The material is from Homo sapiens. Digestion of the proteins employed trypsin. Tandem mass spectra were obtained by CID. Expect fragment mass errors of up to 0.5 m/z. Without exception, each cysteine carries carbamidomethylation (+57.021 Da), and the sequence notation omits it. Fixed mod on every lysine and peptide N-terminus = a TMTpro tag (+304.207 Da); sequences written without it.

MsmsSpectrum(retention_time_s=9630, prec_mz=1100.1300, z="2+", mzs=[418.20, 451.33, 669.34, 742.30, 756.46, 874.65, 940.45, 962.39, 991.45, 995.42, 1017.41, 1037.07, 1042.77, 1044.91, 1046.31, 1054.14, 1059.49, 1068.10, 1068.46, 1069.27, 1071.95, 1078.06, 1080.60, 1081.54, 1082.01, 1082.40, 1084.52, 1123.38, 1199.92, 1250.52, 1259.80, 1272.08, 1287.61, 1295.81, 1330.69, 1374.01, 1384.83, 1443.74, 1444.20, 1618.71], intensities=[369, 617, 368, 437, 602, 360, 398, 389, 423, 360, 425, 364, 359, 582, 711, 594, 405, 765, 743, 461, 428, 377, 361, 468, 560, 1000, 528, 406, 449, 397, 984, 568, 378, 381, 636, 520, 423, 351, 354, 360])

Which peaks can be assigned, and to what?
* 418.20 = b1
* 451.33 = y1
* 669.34 = y3
* 756.46 = y4
* 940.45 = y6
* 1259.80 = b8
* 1330.69 = b9
* 1384.83 = y10
* 1443.74 = b10
* 1618.71 = y12

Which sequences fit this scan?
LYFSLTTEALSFAK [0.99]

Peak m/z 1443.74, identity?
mz=1443.74; ion=b10; description=the first 10 residues (LYFSLTTEAL), charge 1+

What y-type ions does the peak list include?
y1, y3, y4, y6, y10 and y12.

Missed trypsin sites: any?
No missed sites.